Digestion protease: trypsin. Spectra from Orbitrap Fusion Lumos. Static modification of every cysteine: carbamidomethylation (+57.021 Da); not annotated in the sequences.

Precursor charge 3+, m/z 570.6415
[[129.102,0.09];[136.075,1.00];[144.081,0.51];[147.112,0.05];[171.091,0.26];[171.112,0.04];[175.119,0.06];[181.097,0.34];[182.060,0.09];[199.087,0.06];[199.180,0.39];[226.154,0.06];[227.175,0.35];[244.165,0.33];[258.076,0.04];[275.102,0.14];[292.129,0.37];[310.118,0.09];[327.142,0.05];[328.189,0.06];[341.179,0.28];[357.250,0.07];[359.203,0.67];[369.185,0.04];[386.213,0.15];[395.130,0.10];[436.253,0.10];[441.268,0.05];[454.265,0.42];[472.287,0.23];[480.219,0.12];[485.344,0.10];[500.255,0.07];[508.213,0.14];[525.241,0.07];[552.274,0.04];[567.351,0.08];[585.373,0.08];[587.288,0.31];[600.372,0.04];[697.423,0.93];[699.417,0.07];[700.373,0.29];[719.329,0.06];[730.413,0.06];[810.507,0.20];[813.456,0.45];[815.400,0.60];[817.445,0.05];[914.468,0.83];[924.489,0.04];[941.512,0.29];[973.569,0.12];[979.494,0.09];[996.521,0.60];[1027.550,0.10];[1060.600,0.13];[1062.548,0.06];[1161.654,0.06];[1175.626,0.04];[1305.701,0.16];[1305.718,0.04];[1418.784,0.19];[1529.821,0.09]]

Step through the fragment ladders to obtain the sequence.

Neutral precursor mass: 1708.903 Da, from m/z 570.6415 at charge 3+.

y ions: C-terminus first, starting mass water plus a proton (19.018):
y1 147.112: +128.094 = K
y2 244.165: +97.053 = P
y3 357.250: +113.085 = L/I
y4 485.344: +128.094 = K
y5 600.372: +115.028 = D
y6 697.423: +97.051 = P
y7 810.507: +113.084 = L/I
y8 973.569: +163.062 = Y
y9 1060.600: +87.031 = S
y10 1161.654: +101.054 = T
y12 1305.701: +144.047 = possibly G + S
y13 1418.784: +113.083 = L/I
MH+ exceeds the last y ion by 291.13, corresponding to possibly Q + Y

These singly charged ions give only part of the sequence: (291.13 Da)L(144.047 Da)TSYLPDKLPK. Leu and Ile weigh the same, so both are written L.

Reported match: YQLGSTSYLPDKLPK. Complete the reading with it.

291.13 = YQ (calculated 291.122)
144.047 = GS (calculated 144.053)
Its calculated mass is 1708.904 Da, and the precursor gives 1708.903.

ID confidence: firm, 99%
Ion assignments:
136.075: immonium Y
697.423: y6
454.265: internal LPDK
292.129: b2
244.165: y2
341.179: internal PDK
810.507: y7
1418.784: y13
1305.701: y12
275.102: b2-NH3
1060.600: y9
973.569: y8
485.344: y4
1529.821: y14-NH3
129.102: y1-H2O
357.250: y3
719.329: b7-H2O
226.154: y2-H2O
1161.654: y10
147.112: y1
600.372: y5